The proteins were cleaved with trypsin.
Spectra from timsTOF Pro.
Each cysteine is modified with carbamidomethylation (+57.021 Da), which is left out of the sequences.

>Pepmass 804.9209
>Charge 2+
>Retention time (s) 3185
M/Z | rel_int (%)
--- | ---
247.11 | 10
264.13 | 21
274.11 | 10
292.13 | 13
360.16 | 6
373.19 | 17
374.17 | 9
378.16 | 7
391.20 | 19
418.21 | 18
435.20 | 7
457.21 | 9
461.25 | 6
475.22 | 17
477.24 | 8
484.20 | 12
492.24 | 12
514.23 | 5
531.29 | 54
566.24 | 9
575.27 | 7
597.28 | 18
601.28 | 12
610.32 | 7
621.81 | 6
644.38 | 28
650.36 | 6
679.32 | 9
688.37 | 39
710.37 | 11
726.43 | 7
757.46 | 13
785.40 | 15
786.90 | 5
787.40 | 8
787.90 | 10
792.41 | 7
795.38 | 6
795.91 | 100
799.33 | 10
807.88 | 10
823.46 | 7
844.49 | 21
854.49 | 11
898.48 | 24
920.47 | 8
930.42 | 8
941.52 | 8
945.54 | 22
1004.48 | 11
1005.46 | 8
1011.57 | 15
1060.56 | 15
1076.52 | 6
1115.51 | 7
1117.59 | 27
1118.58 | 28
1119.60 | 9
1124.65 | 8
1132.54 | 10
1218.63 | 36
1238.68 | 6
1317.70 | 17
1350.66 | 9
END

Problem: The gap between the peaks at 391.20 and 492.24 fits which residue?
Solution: Here the gap is 101.04, a match for threonine (T) with its residue mass of 101.05.

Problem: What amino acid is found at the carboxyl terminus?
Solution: It is arginine (R).

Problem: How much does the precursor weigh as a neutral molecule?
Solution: 1607.827 Da, obtained as 2 × (m/z − 1.00728).

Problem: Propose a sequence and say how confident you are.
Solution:
1. QYVTGDTSLILNER (99%)

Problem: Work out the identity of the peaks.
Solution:
418.21: y(3)
531.29: y(4)
644.38: y(5)
757.46: y(6)
844.49: y(7)
945.54: y(8)
1060.56: y(9)
1117.59: y(10)
1218.63: y(11)
1317.70: y(12)
292.13: b(2)
391.20: b(3)
492.24: b(4)
650.36: y(12)-H2O++
274.11: b(2)-H2O
373.19: b(3)-H2O
374.17: b(3)-NH3
475.22: b(4)-NH3
264.13: a(2)
795.91: precursor-H2O++
1118.58: y(10) isotope